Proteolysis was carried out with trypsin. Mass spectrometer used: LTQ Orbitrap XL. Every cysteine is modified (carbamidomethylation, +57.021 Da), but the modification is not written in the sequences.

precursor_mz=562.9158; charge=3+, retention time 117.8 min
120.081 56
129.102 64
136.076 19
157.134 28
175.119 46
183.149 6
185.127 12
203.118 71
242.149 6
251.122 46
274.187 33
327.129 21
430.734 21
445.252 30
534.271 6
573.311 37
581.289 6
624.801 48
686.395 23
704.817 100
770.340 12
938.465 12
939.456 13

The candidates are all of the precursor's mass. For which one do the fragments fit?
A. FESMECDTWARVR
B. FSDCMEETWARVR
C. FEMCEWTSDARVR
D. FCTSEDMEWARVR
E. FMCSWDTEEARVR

E

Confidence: near certain
Assigned peaks:
120.081	imm. F
175.119	y1
251.122	a2
274.187	y2
430.734	y7^2+
581.289	y9^2+
624.801	y10^2+
704.817	y11^2+
770.340	y12^2+